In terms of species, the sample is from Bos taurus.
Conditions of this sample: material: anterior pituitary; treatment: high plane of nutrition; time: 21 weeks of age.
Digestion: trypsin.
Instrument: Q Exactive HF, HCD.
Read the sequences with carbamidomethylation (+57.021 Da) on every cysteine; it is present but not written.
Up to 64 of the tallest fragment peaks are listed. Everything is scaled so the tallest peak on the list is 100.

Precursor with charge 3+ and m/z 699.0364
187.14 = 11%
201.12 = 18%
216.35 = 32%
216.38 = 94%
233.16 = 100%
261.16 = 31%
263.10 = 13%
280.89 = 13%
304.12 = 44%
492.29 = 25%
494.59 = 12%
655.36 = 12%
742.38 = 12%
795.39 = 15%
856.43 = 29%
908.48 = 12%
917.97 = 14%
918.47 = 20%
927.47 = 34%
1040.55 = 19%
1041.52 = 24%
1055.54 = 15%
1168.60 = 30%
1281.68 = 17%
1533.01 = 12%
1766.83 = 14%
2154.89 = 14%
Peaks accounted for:
492.29,y4
655.36,y5 +Y
742.38,y6 +S
856.43,y7 +N
927.47,y8 +A
1040.55,y9 +L
1168.60,y10 +Q
1281.68,y11 +L
917.97,y16^2
261.16,b2 +LF
1055.54,b9
233.16,a2
201.12,TV internal
918.47,y16^2 iso1
Peptide matches:
* LFSTVEHLQLANSYGLFR (prob. 0.99)
Molecular formula: C97H147N25O27
Calculated monoisotopic mass: 2094.0898 Da
Mass error: -1.2 ppm
Protein: Lipase maturation factor 2 (LMF2, A1L504)
Protein's organism: Bos taurus
Observed mass: 2094.087 Da
Stretches of unproven order: L1-F2, S3-H7, G15-R18